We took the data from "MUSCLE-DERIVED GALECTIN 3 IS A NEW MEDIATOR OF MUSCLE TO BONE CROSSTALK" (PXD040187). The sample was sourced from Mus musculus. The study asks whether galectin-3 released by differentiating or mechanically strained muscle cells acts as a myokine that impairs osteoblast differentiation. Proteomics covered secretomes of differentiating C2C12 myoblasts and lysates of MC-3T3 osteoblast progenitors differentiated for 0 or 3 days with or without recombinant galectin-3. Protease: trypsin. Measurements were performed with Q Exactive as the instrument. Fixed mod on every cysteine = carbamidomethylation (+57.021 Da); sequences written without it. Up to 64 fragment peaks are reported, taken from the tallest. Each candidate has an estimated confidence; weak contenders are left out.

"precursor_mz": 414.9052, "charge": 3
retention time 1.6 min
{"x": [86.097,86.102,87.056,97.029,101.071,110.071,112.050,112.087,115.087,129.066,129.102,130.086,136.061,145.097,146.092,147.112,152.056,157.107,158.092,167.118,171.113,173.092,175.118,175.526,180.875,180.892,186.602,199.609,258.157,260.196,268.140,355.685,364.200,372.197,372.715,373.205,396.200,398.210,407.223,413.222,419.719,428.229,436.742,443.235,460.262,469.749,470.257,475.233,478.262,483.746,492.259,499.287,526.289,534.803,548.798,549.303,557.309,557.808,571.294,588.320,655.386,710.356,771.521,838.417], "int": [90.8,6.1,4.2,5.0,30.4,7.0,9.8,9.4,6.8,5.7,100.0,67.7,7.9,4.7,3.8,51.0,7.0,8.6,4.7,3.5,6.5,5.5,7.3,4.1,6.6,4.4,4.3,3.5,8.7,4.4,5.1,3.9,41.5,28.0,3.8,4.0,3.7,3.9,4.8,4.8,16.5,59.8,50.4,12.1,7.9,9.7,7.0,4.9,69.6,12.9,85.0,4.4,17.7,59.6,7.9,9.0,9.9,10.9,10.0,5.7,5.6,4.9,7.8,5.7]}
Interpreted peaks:
147.11: y1
260.20: y2
258.16: b2
372.20: b3
186.60: b3++
443.24: b4
571.29: b5
364.20: b6++
428.23: b7++
492.26: b8++
548.80: b9++
129.10: y1-H2O
130.09: y1-NH3
499.29: y4-NH3
655.39: y5-NH3
355.69: b6-NH3++
838.42: b7-NH3
419.72: b7-NH3++
483.75: b8-NH3++
413.22: int QRQ
86.10: imm L/I
87.06: imm N
101.07: imm Q
112.09: imm R-NH3
549.30: b9++ M+1
Call: RTNAQRQQIK (confident, 99%)
Monoisotopic mass: 1241.6953 Da | Intensity explained: 62% | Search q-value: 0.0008 | Protein: Annexin A1 (Anxa1, P10107) | Species: Mus musculus | Neutral mass: 1241.694 Da | Order taken from the database: R1-T2